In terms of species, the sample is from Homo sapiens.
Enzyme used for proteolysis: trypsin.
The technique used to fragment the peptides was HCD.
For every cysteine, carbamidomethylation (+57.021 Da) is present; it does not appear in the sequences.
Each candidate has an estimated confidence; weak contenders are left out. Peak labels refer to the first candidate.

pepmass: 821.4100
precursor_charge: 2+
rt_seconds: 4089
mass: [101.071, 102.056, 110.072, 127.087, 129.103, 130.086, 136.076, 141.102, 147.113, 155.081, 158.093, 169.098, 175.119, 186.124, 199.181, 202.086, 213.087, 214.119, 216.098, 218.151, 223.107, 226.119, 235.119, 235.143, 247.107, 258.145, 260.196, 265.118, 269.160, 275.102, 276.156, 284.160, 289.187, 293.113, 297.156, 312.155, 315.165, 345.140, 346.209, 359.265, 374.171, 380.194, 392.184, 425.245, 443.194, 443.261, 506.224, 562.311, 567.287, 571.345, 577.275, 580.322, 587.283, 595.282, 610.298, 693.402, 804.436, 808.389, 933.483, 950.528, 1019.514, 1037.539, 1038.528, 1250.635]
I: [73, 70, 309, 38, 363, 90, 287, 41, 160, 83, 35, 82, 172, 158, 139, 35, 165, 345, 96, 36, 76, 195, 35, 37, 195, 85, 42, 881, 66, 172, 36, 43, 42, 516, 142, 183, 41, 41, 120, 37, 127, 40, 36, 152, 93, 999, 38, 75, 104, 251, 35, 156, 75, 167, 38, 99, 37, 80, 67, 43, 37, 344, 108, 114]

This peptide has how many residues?
It contains 15 residues.

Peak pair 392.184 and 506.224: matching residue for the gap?
Difference 114.040, in line with asparagine (N) (residue mass 114.043).

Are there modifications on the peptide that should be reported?
None to report.

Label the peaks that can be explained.
147.113,y1 +K
218.151,y2 +A
289.187,y3 +A
346.209,y4 +G
443.261,y5 +P
580.322,y6 +H
693.402,y7 +L
1037.539,y10 +SQE
1250.635,y12 +NV
293.113,b2 +EY
392.184,b3 +V
506.224,b4 +N
129.103,y1-H2O
130.086,y1-NH3
804.436,y8-H2O
933.483,y9-NH3
1019.514,y10-H2O
275.102,b2-H2O
374.171,b3-H2O
587.283,b5-H2O
102.056,a1
265.118,a2
127.087,internal-PG-CO
155.081,internal-PG
186.124,internal-VN-CO
214.119,internal-VN
216.098,internal-SQ
226.119,internal-PGA
235.119,internal-HP
297.156,internal-PGAA
315.165,internal-VSQ
345.140,internal-SQE
380.194,internal-ELH
101.071,immonium Q
110.072,immonium H
136.076,immonium Y

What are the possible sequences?
#1 EYVNVSQELHPGAAK, 90%

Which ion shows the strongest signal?
m/z 443.261 is y5: the last 5 residues (PGAAK), charge 1+.

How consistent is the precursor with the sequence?
The mass error is -6.3 ppm, as the calculated m/z is 821.4152.

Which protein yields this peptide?
Linker for activation of T-cells family member 1 (LAT, O43561), residues 219 to 233.

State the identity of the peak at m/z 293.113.
The peak at m/z 293.113 is assigned to b2, which represents the first 2 residues (EY), charge 1+.